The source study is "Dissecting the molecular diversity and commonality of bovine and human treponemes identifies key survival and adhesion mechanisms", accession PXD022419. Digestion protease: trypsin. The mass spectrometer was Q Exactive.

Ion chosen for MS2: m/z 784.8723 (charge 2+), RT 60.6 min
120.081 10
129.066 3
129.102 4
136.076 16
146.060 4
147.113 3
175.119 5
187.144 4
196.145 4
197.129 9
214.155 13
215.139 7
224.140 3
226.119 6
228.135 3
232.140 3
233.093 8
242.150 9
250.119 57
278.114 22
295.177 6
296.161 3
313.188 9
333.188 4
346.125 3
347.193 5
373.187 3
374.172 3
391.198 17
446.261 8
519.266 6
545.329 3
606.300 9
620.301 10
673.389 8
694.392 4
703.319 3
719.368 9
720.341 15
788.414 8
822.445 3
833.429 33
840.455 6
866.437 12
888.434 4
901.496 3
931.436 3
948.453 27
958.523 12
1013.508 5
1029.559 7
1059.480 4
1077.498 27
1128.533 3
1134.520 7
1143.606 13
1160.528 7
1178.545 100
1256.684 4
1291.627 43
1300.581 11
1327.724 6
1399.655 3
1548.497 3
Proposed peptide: NYITEDLNSWTGR
Match probability: 0.99
PTMs: none
Molecular formula: C68H101N19O24
Calculated mass: 1567.7267 Da
Precursor error: +2.1 ppm
Share of listed intensity explained: 64%
Bonds covered: 11 of 12
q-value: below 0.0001
Protein match: Formimidoylglutamase (hutG, A0AAE6M9M9)
Neutral mass: 1567.730 Da
Residues the ladder does not order: N1-Y2
Peak labels: imm(Y) = 136.076, y1 = 175.119, internal IT-CO = 187.144, internal IT-H2O = 197.129, internal IT = 215.139, internal LN = 228.135, y2 = 232.140, a2 = 250.119, b2 = 278.114, y3 = 333.188, internal TED = 346.125, b3-H2O = 373.187, b3-NH3 = 374.172, b3 = 391.198, y4 = 519.266, y5 = 606.300, y6-NH3 = 703.319, y6 = 720.341, y7 = 833.429, y8-NH3 = 931.436, y8 = 948.453, y9-H2O = 1059.480, y9 = 1077.498, y10-H2O = 1160.528, y10 = 1178.545, y11 = 1291.627
Likely interfering peptide: QIAINAGLDGAVVAEK, charge 2, m/z 784.94; its peaks: y1 = 147.113, b2 = 242.150, b3 = 313.188, y3 = 347.193, y4 = 446.261, y5 = 545.329, y7 = 673.389, y8 = 788.414, y9 = 901.496, y10 = 958.523, y11 = 1029.559, y12 = 1143.606, y13 = 1256.684, y14 = 1327.724